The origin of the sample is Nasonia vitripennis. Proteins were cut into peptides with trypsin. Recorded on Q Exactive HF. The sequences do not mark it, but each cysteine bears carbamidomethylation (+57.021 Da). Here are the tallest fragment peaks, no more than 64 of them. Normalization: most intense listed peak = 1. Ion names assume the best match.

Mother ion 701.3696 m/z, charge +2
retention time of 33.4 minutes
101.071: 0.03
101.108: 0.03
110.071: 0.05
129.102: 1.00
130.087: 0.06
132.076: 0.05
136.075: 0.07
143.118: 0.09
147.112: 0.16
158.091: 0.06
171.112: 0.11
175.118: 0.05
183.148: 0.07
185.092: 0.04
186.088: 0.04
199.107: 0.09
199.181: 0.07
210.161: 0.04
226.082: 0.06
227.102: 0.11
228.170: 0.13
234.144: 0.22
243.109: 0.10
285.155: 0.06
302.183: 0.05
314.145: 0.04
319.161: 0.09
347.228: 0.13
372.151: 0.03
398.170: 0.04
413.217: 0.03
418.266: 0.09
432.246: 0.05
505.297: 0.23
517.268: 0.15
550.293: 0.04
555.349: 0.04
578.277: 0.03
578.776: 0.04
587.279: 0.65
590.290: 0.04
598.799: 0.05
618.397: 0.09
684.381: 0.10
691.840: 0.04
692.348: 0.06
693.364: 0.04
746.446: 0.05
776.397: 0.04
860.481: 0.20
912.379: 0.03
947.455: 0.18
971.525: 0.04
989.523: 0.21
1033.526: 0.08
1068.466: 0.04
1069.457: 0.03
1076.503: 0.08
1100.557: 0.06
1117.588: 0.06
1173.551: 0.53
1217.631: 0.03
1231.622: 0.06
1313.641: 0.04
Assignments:
147.112: y1
234.144: y2
347.228: y3
418.266: y4
505.297: y5
746.446: y7
860.481: y8
989.523: y9
1117.588: y10
1231.622: y11
171.112: b2
285.155: b3
413.217: b4
129.102: y1-H2O
130.087: y1-NH3
1100.557: y10-NH3
550.293: y10-H2O(2+)
143.118: a2
314.145: internal-ANQ
372.151: internal-NQE
101.071: immonium Q
101.108: immonium K
Call: VANQENQISALSK
Chance of being right: 0.99
Elemental formula: C58H100N18O22 | Mass error: -0.9 ppm | Backbone bonds with an ion: 10 of 12 | Protein match: Uncharacterized protein (100118140, A0A7M7G485) | Measured neutral mass: 1400.725 Da | Order taken from the database: V1-A2, Q7-I8
Probable co-eluting peptide: KVPEGNSAWLGDK [z=2] - b2 228.170, y3 319.161, y4 432.246, y7 776.397, y9 947.455, y10 1076.503, y11 1173.551